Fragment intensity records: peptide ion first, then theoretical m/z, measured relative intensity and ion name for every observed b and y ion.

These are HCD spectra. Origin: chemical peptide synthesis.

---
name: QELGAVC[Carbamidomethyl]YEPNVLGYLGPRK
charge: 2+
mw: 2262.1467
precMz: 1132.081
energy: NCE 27
mzs: [258.108, 371.193, 400.267, 428.214, 457.288, 499.251, 570.372, 598.320, 733.436, 753.409, 758.350, 790.457, 833.424, 882.959, 903.541, 918.477, 921.413, 946.988, 1002.609, 1003.530, 1050.456, 1059.028, 1068.051, 1213.705, 1342.748, 1473.704, 1505.811, 1665.842, 1764.910, 1892.969]
intensities: [136, 148, 68, 43, 215, 215, 83, 219, 44, 55, 60, 303, 105, 139, 227, 67, 82, 220, 45, 511, 255, 101, 106, 999, 336, 57, 265, 654, 171, 117]
ann: ["b2", "b3", "y3", "b4", "y4", "b5", "y5", "b6", "y6", "y13²⁺", "b7", "y7", "y14²⁺", "y15²⁺", "y8", "y16²⁺", "b8", "y17²⁺", "y9", "y18²⁺", "b9", "b19²⁺", "y19²⁺", "y11", "y12", "b13", "y13", "y14", "y15", "y17"]

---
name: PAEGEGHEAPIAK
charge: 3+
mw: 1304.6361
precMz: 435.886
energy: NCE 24
mzs: [147.113, 169.097, 218.150, 298.140, 339.646, 355.161, 383.216, 404.167, 411.727, 428.287, 439.686, 476.248, 484.204, 488.212, 499.324, 504.759, 541.225, 544.754, 569.280, 580.273, 604.799, 628.366, 765.425, 807.327, 822.447, 878.364, 1008.511]
intensities: [159, 173, 112, 63, 187, 10, 60, 141, 152, 101, 281, 22, 46, 215, 128, 233, 23, 120, 587, 60, 999, 188, 15, 13, 25, 71, 16]
ann: ["y1", "b2", "y2", "b3", "b7²⁺", "b4", "y7²⁺", "b8²⁺", "y8²⁺", "y4", "b9²⁺", "y9²⁺", "b5", "b10²⁺", "y5", "y10²⁺", "b6", "b11²⁺", "y11²⁺", "b12²⁺", "y12²⁺", "y6", "y7", "b8", "y8", "b9", "y10"]

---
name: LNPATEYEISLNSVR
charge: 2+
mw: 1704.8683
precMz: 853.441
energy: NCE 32
mzs: [175.119, 228.134, 274.187, 325.187, 361.219, 396.224, 475.262, 497.272, 540.788, 588.346, 626.314, 675.378, 739.878, 788.462, 917.505, 1080.568, 1209.611, 1310.659, 1381.696, 1478.749]
intensities: [102, 401, 46, 70, 67, 54, 150, 23, 15, 156, 28, 705, 363, 579, 680, 999, 587, 946, 297, 500]
ann: ["y1", "b2", "y2", "b3", "y3", "b4", "y4", "b5", "y9²⁺", "y5", "b6", "y6", "y13²⁺", "y7", "y8", "y9", "y10", "y11", "y12", "y13"]

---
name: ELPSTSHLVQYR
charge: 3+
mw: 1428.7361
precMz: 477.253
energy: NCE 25
mzs: [175.119, 243.134, 283.158, 338.182, 339.700, 408.230, 451.746, 466.241, 502.270, 528.266, 545.786, 546.788, 565.309, 594.312, 650.854, 678.393, 815.452, 902.484, 1003.532, 1090.564]
intensities: [8, 67, 2, 12, 9, 21, 28, 48, 73, 7, 218, 26, 68, 999, 5, 43, 21, 13, 8, 5]
ann: ["y1", "b2", "y4²⁺", "y2", "y5²⁺", "y6²⁺", "y7²⁺", "y3", "y8²⁺", "b5", "y9²⁺", "b10²⁺", "y4", "y10²⁺", "y11²⁺", "y5", "y6", "y7", "y8", "y9"]

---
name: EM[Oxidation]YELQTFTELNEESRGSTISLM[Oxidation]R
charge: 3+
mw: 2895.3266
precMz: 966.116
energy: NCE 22
mzs: [277.085, 440.149, 562.298, 569.191, 626.819, 682.275, 691.341, 748.362, 804.904, 810.334, 869.425, 919.949, 993.483, 1044.007, 1108.037, 1164.579, 1229.100, 1310.632]
intensities: [404, 163, 58, 218, 59, 195, 107, 206, 227, 115, 184, 626, 676, 999, 680, 548, 190, 253]
ann: ["b2", "b3", "y10²⁺", "b4", "y11²⁺", "b5", "y12²⁺", "y13²⁺", "y14²⁺", "b6", "y15²⁺", "y16²⁺", "y17²⁺", "y18²⁺", "y19²⁺", "y20²⁺", "y21²⁺", "y22²⁺"]

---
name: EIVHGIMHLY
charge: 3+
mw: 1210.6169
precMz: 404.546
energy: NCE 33
mzs: [182.081, 243.134, 295.165, 338.678, 432.224, 435.718, 479.261, 485.252, 536.283, 541.794, 563.265, 649.367, 676.349, 733.370, 780.407, 870.429]
intensities: [366, 17, 349, 196, 363, 999, 20, 288, 38, 19, 224, 44, 123, 418, 35, 70]
ann: ["y1", "b2", "y2", "y5²⁺", "y3", "y7²⁺", "b4", "y8²⁺", "b5", "y9²⁺", "y4", "b6", "y5", "y6", "b7", "y7"]

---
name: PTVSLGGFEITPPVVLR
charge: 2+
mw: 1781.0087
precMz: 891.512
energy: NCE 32
mzs: [175.119, 199.108, 288.203, 298.176, 385.208, 387.271, 498.292, 583.393, 680.445, 759.404, 781.493, 888.446, 894.577, 1001.530, 1023.620, 1102.578, 1170.688, 1227.710, 1284.731, 1397.815, 1484.847]
intensities: [232, 661, 124, 293, 538, 126, 109, 59, 999, 46, 606, 84, 405, 37, 378, 77, 150, 244, 772, 113, 134]
ann: ["y1", "b2", "y2", "b3", "b4", "y3", "b5", "y5", "y6", "b8", "y7", "b9", "y8", "b10", "y9", "b11", "y10", "y11", "y12", "y13", "y14"]

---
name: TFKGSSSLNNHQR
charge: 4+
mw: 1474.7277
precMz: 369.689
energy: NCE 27
mzs: [175.119, 220.622, 303.178, 334.665, 391.207, 409.878, 434.723, 440.236, 458.901, 478.239, 550.266, 554.279, 668.322, 781.406]
intensities: [340, 251, 553, 476, 692, 279, 475, 400, 452, 364, 999, 435, 827, 210]
ann: ["y1", "y3²⁺", "y2", "y5²⁺", "y6²⁺", "y11³⁺", "y7²⁺", "y3", "y12³⁺", "y8²⁺", "y10²⁺", "y4", "y5", "y6"]

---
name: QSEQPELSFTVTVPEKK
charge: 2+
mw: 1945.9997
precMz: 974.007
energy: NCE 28
mzs: [147.113, 216.098, 275.208, 345.140, 473.199, 501.303, 600.372, 699.294, 701.419, 737.911, 800.488, 801.940, 812.378, 866.462, 899.411, 901.535, 909.978, 1048.604, 1135.636, 1248.720, 1446.711, 1474.815]
intensities: [17, 100, 138, 200, 318, 999, 72, 28, 168, 266, 32, 106, 34, 76, 60, 115, 60, 136, 299, 120, 25, 745]
ann: ["y1", "b2", "y2", "b3", "b4", "y4", "y5", "b6", "y6", "y13²⁺", "y7", "y14²⁺", "b7", "y15²⁺", "b8", "y8", "y16²⁺", "y9", "y10", "y11", "b13", "y13"]

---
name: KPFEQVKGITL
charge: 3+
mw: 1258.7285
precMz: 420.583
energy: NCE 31
mzs: [132.102, 226.155, 233.150, 457.758, 514.300, 630.325, 729.393, 857.488, 914.509]
intensities: [999, 163, 190, 118, 112, 175, 536, 120, 97]
ann: ["y1", "b2", "y2", "b8²⁺", "b9²⁺", "b5", "b6", "b7", "b8"]